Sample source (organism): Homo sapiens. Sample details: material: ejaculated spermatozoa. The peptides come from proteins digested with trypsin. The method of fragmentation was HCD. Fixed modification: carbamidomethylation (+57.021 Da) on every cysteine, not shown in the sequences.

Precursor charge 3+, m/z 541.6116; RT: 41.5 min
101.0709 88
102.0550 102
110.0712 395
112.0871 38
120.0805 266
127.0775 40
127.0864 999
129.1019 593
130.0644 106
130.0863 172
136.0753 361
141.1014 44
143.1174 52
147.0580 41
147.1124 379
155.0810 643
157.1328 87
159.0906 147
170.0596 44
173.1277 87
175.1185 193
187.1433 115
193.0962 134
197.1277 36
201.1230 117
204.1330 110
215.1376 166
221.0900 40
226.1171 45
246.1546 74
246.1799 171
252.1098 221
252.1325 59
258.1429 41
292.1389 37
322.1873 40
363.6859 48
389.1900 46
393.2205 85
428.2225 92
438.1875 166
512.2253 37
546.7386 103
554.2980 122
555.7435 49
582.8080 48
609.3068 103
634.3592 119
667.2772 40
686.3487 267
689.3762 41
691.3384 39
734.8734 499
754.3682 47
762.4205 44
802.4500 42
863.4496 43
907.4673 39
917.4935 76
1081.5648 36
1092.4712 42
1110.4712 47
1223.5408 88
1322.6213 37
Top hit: GPPPGHYDINESLVK
Match confidence: firm
Chemical formula: C73H111N19O23
Calculated mass: 1621.8100 Da
Mass error: +1.8 ppm
Explained intensity: 62%
Bonds covered: 7 of 14
Organism: Homo sapiens
Assignments:
ion	m/z
y1	147.11
y2	246.18
y6	689.38
y8	917.49
y10^2	609.31
y12^2	686.35
y13^2	734.87
b2	155.08
b3	252.13
y1-18	129.10
y1-17	130.09
y4-17^2	215.14
y7-17^2	393.22
a2	127.09
internal SL-28	173.13
internal SL	201.12
internal PGH	292.14
internal PPGH	389.19
internal PPGHYD	667.28
Imm-E	102.06
Imm-H	110.07
Imm-Y	136.08